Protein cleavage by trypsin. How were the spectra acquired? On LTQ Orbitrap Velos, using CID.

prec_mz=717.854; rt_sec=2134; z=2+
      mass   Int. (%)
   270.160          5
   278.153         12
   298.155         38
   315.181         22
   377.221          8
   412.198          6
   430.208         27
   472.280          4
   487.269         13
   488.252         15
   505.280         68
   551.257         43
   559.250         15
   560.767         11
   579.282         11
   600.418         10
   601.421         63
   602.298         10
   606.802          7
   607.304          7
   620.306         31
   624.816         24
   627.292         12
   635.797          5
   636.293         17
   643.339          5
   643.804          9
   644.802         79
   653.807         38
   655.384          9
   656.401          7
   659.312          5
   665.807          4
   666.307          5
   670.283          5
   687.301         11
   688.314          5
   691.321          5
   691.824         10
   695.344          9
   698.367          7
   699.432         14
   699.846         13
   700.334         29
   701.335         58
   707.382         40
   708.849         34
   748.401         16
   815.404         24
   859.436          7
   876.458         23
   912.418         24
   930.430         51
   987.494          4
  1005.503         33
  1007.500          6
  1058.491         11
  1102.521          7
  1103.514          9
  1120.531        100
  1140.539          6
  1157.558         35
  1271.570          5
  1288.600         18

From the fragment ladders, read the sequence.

The precursor m/z of 717.854 at charge 2+ translates to a neutral mass of 1433.693 Da.

Stepping through the y ions from the C-terminus, beginning from water plus a proton (19.018):
y2 278.153: +259.135 = a gap consistent with K + M
y3 377.221: +99.068 = V
y4 505.280: +128.059 = Q
y5 620.306: +115.026 = D
y6 748.401: +128.095 = K
y7 876.458: +128.057 = Q
y8 1005.503: +129.045 = E
y9 1120.531: +115.028 = D
The gap from the last y ion to the whole peptide (MH+) is 314.17, which corresponds to a gap consistent with K + W

From a start of one proton (1.007), the b ions read from the N-terminal end:
b2 315.181: +314.174 = a gap consistent with K + W
b3 430.208: +115.027 = D
b4 559.250: +129.042 = E
b6 815.404: +256.154 = a gap consistent with K + Q
b7 930.430: +115.026 = D
b8 1058.491: +128.061 = Q
b9 1157.558: +99.067 = V
b10 1288.600: +131.042 = M
(MH+ - H2O) less the final b ion: 128.09 = K

These steps get as far as <314.174>DEQKDQVMK, leaving the gaps open.

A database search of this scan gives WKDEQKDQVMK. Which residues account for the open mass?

WK weighs 314.174, for the gap of 314.174.
Calculated mass 1433.697 Da; observed 1433.693 Da.

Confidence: very high
Peak annotations:
278.153: y2
298.155: b2-NH3
315.181: b2
377.221: y3
412.198: b3-H2O
430.208: b3
487.269: y4-H2O
488.252: y4-NH3
505.280: y4
559.250: b4
560.767: y9++
579.282: b9++
602.298: y5-H2O
620.306: y5
624.816: y10++
635.797: b10-H2O++
636.293: b10-NH3++
644.802: b10++
670.283: b5-NH3
708.849: p-H2O++
748.401: y6
815.404: b6
859.436: y7-NH3
876.458: y7
912.418: b7-H2O
930.430: b7
987.494: y8-H2O
1005.503: y8
1058.491: b8
1102.521: y9-H2O
1120.531: y9
1140.539: b9-NH3
1157.558: b9
1271.570: b10-NH3
1288.600: b10